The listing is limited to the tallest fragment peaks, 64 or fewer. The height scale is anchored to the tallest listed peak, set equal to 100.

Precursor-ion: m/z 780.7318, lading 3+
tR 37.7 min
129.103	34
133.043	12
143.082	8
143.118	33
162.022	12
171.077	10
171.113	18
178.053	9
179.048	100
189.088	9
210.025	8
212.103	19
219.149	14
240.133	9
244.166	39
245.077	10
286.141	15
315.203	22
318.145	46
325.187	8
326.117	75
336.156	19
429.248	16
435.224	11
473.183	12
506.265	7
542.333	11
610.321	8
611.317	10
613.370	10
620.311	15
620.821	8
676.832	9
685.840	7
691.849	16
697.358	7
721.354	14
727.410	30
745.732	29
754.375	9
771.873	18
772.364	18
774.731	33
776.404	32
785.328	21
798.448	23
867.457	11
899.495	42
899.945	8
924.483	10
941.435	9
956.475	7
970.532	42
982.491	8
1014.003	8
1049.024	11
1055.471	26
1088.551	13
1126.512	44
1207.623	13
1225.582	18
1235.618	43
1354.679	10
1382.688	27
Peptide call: GLDEKPNIGLDSMATANALNAPK 99%
PTMs: none; Molecular formula: C99H166N28O35S; Precursor error: -2.4 ppm; Backbone bonds with an ion: 15 of 22; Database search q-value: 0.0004; Taxon: Dictyostelium discoideum; Measured neutral mass: 2339.174 Da; Residues whose order the peaks leave open: G1-L2, E4-N7, L10-S12, P22-K23
Interpreted peaks:
970.532  y_10
899.495  y_9
244.166  y_2
129.103  y_1-H2O
143.118  a_2
774.731  precursor-H2O+++
727.410  y_7
798.448  y_8
315.203  y_3
171.113  b_2
771.873  b_15++
429.248  y_4
286.141  b_3
620.311  b_12++
721.354  b_14++
1088.551  b_22-H2O++
1049.024  b_21++
867.457  b_8
542.333  y_5
924.483  b_9
611.317  b_12-H2O++
613.370  y_6
754.375  b_7
676.832  b_13-H2O++
610.321  internal PNIGLD
325.187  internal PNI
899.945  b_18++
685.840  b_13++
956.475  b_19++
Another precursor seems to contribute: STFVANRPNTFFC[Carbamidomethyl]/2 at m/z 780.87, with y_1 179.048, b_2 189.088, y_2 326.117, b_3 336.156, b_4 435.224, y_3 473.183, b_5 506.265, b_7 776.404, y_6 785.328, y_7 941.435, y_8 1055.471, y_9 1126.512, y_10 1225.582, b_11 1235.618, b_12 1382.688

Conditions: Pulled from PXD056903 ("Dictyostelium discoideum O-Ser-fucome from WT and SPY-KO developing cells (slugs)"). Sample: Dictyostelium discoideum. Sample details: strain: AX3; genotype: wild type; treatment: immunoprecipitation with anti-O-Ser-fucose antibody; extract: anti-FOS immunoprecipitate. enzyme=trypsin. Recorded with HCD fragmentation (instrument: Q Exactive Plus).